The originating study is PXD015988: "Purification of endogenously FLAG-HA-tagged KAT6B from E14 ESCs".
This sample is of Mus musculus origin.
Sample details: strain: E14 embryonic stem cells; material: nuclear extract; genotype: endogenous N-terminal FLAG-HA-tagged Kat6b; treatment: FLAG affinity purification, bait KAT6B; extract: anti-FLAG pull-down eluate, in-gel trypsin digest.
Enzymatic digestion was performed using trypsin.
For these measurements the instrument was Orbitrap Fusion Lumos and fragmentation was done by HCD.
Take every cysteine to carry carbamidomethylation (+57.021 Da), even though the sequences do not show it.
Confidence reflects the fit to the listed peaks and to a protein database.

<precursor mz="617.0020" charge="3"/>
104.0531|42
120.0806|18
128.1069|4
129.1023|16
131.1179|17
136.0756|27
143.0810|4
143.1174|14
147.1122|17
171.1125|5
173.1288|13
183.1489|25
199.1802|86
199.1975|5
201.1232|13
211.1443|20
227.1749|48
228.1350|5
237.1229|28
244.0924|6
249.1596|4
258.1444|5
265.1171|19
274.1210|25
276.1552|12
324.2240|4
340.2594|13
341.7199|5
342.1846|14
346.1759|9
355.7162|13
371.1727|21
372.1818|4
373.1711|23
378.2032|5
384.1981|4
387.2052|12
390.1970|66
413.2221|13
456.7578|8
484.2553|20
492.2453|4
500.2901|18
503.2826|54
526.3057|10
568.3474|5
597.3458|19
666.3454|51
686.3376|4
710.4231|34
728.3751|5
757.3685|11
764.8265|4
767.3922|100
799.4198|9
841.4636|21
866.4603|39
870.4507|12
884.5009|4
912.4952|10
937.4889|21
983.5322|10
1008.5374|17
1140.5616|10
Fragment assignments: 147.11 is y1, 276.16 is y2, 390.20 is y3, 503.28 is y4, 666.35 is y5, 767.39 is y6, 384.20 is y6^2+, 866.46 is y7, 937.49 is y8, 1008.54 is y9, 227.17 is b2, 340.26 is b3, 500.29 is b4, 597.35 is b5, 710.42 is b6, 841.46 is b7, 912.50 is b8, 983.53 is b9, 129.10 is y1-H2O, 258.14 is y2-H2O, 372.18 is y3-H2O, 373.17 is y3-NH3, 199.18 is a2, 143.08 is int AA, 143.12 is int AV-CO, 171.11 is int AV, 173.13 is int VT-CO, 183.15 is int PL-CO, 201.12 is int VT, 211.14 is int PL, 228.14 is int IN, 237.12 is int TY-CO, 244.09 is int NE, 265.12 is int TY, 274.12 is int LC, 342.18 is int PLM, 371.17 is int LCP, 378.20 is int TYI, 387.21 is int ILC, 413.22 is int PLMA, 484.26 is int ILCP, 492.25 is int TYIN, 104.05 is immonium M, 136.08 is immonium Y
Sequence: LILCPLMAAVTYINEK (0.99)
Chemical formula: C84H141N19O23S2; Theoretical neutral mass: 1847.9889 Da; Mass error: -2.6 ppm; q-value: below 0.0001; Protein: Serine/threonine-protein kinase PLK1 (Plk1, Q07832); Organism: Mus musculus; Order taken from the database: none